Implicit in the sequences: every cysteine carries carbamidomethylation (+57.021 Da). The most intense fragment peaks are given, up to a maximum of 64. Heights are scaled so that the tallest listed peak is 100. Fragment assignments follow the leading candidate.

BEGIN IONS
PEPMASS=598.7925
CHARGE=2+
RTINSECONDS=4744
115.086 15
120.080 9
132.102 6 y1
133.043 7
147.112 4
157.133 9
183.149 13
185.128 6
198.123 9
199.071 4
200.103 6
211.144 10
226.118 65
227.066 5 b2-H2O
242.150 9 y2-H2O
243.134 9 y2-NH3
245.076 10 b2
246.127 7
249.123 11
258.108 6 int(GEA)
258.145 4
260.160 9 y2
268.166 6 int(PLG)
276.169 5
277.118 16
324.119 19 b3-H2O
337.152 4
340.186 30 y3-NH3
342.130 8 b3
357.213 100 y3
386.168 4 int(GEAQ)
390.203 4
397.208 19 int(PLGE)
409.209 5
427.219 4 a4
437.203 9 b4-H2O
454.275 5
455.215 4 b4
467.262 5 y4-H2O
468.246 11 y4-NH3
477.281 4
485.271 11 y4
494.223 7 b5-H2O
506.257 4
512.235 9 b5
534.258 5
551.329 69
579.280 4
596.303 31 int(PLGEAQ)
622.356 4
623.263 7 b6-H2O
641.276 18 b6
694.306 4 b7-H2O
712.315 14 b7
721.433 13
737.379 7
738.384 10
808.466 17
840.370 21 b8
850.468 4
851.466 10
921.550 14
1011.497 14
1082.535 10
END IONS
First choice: EDPLGEAQPQI
Probability: 0.99
Elemental formula: C51H81N13O20
Monoisotopic mass: 1195.5721 Da
Precursor mass error: -1.4 ppm
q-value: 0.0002
Protein's organism: Homo sapiens
Measured neutral mass: 1195.570 Da
Residues whose order the peaks leave open: E1-D2

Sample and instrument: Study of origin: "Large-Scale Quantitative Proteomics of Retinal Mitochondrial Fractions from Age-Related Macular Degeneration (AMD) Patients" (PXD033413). Source organism: Homo sapiens. Enzyme used for proteolysis: trypsin. MS used: Orbitrap Fusion Lumos.